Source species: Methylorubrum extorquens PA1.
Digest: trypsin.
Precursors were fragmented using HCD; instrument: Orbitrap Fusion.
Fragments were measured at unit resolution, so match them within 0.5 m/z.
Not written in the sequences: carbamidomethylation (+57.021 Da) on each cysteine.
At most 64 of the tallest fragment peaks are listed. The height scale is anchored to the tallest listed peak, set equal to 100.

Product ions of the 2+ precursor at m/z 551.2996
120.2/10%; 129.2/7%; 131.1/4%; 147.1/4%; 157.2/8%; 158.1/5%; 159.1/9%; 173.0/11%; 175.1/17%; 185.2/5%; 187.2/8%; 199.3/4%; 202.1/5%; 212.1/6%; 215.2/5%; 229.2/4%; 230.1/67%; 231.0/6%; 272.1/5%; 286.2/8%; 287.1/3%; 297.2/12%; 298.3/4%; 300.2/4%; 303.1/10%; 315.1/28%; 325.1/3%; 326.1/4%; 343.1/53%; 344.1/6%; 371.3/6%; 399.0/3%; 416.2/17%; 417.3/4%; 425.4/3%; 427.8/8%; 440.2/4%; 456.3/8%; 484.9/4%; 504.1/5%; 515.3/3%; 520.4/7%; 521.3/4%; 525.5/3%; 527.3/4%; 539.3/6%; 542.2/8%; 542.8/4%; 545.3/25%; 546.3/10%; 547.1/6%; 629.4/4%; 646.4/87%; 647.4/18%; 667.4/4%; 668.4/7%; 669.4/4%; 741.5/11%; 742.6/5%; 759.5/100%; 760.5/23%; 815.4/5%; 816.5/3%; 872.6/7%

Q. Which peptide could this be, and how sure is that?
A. (+43.01)-DAILTELQR
Probability correct: 0.85

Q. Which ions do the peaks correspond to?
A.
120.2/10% [unknown]; 129.2/7% [unknown]; 131.1/4% [a1]; 147.1/4% [unknown]; 157.2/8% [y1-H2O]; 158.1/5% [unknown]; 159.1/9% [b1]; 173.0/11% [unknown]; 175.1/17% [y1]; 185.2/5% [unknown]; 187.2/8% [unknown]; 199.3/4% [unknown]; 202.1/5% [a2]; 212.1/6% [b2-H2O]; 215.2/5% [unknown]; 229.2/4% [unknown]; 230.1/67% [b2]; 231.0/6% [unknown]; 272.1/5% [unknown]; 286.2/8% [y2-NH3]; 287.1/3% [unknown]; 297.2/12% [unknown]; 298.3/4% [unknown]; 300.2/4% [unknown]; 303.1/10% [y2]; 315.1/28% [a3]; 325.1/3% [b3-H2O]; 326.1/4% [unknown]; 343.1/53% [b3]; 344.1/6% [unknown]; 371.3/6% [unknown]; 399.0/3% [unknown]; 416.2/17% [y3]; 417.3/4% [y3 iso1]; 425.4/3% [unknown]; 427.8/8% [unknown]; 440.2/4% [unknown]; 456.3/8% [b4]; 484.9/4% [unknown]; 504.1/5% [unknown]; 515.3/3% [unknown]; 520.4/7% [unknown]; 521.3/4% [unknown]; 525.5/3% [unknown]; 527.3/4% [y4-H2O]; 539.3/6% [b5-H2O]; 542.2/8% [unknown]; 542.8/4% [unknown]; 545.3/25% [y4]; 546.3/10% [y4 iso1]; 547.1/6% [unknown]; 629.4/4% [y5-NH3]; 646.4/87% [y5]; 647.4/18% [y5 iso1]; 667.4/4% [unknown]; 668.4/7% [b6-H2O]; 669.4/4% [b6-H2O iso1]; 741.5/11% [y6-H2O]; 742.6/5% [y6-H2O iso1]; 759.5/100% [y6]; 760.5/23% [y6 iso1]; 815.4/5% [unknown]; 816.5/3% [unknown]; 872.6/7% [unknown]

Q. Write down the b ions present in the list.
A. b1, b2, b3 and b4.